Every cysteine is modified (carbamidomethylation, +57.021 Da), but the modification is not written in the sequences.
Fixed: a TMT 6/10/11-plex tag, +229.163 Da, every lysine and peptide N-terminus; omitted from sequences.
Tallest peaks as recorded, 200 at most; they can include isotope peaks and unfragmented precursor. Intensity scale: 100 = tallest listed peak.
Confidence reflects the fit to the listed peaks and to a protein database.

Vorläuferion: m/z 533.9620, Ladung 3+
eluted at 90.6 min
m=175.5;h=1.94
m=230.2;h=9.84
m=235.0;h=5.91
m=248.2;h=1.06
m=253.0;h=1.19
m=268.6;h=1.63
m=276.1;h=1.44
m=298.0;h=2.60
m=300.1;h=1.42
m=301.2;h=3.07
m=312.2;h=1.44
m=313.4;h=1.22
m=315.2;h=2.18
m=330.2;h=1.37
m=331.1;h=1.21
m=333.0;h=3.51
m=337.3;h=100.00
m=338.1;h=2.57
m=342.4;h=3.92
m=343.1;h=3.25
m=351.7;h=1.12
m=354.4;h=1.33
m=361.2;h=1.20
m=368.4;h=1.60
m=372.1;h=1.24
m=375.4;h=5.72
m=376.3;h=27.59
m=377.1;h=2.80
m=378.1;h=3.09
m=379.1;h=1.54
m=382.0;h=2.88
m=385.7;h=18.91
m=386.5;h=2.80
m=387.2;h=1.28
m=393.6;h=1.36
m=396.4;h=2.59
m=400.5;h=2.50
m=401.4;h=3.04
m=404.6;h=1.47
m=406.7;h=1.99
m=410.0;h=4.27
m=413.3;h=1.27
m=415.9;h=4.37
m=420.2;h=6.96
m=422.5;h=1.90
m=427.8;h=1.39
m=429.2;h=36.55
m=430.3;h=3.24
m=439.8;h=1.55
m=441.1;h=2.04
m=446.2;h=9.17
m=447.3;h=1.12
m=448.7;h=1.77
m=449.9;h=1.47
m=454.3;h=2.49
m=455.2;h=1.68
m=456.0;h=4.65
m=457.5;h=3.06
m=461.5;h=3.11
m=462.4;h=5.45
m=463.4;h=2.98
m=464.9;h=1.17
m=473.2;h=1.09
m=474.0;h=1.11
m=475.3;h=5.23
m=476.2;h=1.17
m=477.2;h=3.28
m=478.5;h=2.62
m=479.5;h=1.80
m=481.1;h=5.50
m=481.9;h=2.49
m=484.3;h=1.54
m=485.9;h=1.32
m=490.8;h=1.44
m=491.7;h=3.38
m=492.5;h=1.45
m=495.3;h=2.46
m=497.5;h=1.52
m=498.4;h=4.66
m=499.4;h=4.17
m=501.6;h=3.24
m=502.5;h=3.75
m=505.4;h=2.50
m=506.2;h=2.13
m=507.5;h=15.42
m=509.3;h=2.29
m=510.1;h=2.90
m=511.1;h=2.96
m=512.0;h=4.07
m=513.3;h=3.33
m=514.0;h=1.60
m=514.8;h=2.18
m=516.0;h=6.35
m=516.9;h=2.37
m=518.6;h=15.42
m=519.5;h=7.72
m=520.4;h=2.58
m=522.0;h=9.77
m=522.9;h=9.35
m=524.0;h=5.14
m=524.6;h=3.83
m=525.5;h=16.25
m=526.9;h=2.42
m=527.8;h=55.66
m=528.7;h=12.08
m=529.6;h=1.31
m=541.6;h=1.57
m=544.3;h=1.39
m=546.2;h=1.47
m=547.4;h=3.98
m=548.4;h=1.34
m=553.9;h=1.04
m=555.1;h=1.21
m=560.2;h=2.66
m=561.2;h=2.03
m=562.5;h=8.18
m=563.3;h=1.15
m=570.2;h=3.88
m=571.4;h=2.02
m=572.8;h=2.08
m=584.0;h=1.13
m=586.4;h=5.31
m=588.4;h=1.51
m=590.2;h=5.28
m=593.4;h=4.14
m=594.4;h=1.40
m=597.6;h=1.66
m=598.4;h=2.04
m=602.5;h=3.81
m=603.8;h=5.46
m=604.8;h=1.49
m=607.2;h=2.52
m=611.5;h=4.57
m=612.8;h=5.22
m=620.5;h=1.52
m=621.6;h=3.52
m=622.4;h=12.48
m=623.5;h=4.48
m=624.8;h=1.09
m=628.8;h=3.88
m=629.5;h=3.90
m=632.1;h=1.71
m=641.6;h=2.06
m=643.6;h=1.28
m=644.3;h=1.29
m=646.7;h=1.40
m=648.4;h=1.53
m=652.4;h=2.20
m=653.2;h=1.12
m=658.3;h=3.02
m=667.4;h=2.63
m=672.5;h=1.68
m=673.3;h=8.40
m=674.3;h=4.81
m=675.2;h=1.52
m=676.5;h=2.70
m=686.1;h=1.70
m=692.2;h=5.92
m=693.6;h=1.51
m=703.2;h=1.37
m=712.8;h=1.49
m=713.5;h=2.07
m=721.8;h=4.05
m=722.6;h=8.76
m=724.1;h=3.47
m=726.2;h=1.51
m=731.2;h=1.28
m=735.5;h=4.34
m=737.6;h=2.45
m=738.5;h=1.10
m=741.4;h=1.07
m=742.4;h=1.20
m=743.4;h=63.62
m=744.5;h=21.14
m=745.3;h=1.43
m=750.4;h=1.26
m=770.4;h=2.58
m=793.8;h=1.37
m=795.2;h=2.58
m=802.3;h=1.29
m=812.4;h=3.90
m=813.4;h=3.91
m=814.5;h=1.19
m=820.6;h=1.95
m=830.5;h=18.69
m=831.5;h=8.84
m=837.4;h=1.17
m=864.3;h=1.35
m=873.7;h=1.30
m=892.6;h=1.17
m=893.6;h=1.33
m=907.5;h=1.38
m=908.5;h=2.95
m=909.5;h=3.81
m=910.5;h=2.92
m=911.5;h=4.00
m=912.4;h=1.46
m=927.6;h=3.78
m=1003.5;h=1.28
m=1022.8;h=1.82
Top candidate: IWVDSPHCK
ID confidence: 99%
Modified residues: only the fixed ones | Formula: C67[13C]8H116N16[15N]2O18S | Error: -0.2 ppm | Intensity explained: 34% | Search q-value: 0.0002 | Protein: Integrator complex subunit 1 (INTS1, Q8N201) | Protein positions: 239-247 | Species: Homo sapiens | Order taken from the database: I1-D4, H7-C8
Fragment annotation: 376.3 y1, 673.3 y3, 337.3 y3^2, 770.4 y4, 385.7 y4^2, 429.2 y5^2, 743.4 b4, 830.5 b5, 927.6 b6, 377.1 y1+i, 674.3 y3+i, 744.5 b4+i, 831.5 b5+i

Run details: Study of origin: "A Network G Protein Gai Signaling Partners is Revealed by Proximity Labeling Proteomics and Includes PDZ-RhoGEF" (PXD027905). In terms of species, the sample is from Homo sapiens. Protein cleavage by trypsin. The fragmentation method was CID, and the measurements were made on Orbitrap Fusion. Expect fragment mass errors of up to 0.5 m/z.